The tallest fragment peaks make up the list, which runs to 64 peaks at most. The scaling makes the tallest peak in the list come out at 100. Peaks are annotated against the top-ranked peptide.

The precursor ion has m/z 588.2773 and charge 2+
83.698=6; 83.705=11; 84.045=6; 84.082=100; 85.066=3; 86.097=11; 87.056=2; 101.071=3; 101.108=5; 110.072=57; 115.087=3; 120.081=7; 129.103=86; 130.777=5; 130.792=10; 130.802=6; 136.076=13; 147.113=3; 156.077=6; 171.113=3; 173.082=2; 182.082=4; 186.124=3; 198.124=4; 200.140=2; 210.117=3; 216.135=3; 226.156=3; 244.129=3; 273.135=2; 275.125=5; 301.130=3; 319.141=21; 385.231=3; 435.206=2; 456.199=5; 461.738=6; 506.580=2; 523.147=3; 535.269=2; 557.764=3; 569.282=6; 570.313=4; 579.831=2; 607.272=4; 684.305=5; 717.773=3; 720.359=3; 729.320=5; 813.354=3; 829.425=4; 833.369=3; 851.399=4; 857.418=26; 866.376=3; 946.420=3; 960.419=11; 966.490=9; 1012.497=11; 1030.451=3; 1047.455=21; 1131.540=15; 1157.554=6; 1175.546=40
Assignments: imm. E-H2O = 84.045 | imm. K-NH3 = 84.082 | imm. L/I = 86.097 | a1 = 101.108 | imm. H = 110.072 | imm. F = 120.081 | imm. Y = 136.076 | y1 = 182.082 | b2-H2O = 198.124 | b2 = 216.135 | y2-H2O = 301.130 | y2 = 319.141 | y3 = 456.199 | y4 = 569.282 | b5 = 607.272 | y5 = 684.305 | b6 = 720.359 | y6 = 813.354 | a7 = 829.425 | b7 = 857.418 | y7 = 960.419 | y8 = 1047.455 | precursor = 1175.546
Putative peptide: KSFEDIHHY - 99%
Molecular formula: C54H74N14O16
Calculated monoisotopic mass: 1174.5407 Da
Precursor error: -0.6 ppm
Share of listed intensity explained: 58%
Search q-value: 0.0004
From protein: GTPase KRas (KRAS, P01116)
Species: Homo sapiens

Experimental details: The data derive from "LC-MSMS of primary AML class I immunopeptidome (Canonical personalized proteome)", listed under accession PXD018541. The specimen is from Homo sapiens. Recorded for this sample: material: leukemic blasts; clinical group: acute myeloid leukemia; extract: MHC class I peptides. These peptides were analyzed without prior protease digestion. The instrument was Q Exactive HF.